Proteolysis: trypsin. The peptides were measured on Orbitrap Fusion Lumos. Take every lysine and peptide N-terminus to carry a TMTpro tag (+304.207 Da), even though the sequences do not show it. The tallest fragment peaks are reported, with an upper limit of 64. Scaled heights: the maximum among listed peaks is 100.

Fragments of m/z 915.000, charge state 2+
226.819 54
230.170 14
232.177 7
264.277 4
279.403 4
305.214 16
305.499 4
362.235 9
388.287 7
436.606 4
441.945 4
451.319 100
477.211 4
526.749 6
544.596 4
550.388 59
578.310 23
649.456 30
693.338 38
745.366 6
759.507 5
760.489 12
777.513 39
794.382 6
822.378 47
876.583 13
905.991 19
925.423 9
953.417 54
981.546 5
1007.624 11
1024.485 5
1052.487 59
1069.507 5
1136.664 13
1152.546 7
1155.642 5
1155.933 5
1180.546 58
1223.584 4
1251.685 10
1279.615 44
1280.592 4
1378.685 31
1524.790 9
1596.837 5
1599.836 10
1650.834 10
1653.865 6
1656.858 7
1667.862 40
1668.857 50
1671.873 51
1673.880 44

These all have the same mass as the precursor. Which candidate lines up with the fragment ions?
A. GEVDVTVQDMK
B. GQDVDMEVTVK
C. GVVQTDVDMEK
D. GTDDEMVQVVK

(D)
Series b and y, matched ions: 3 for A, 5 for B, 3 for C and 17 for D.

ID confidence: 99%
What each peak is:
305.214  intact tag
362.235  b1
451.319  y1
550.388  y2
578.310  b3
649.456  y3
693.338  b4
759.507  y4-H2O
760.489  y4-NH3
777.513  y4
794.382  a5
822.378  b5
876.583  y5
905.991  parent-H2O 2+
925.423  a6
953.417  b6
1007.624  y6
1052.487  b7
1136.664  y7
1152.546  a8
1180.546  b8
1251.685  y8
1279.615  b9
1378.685  b10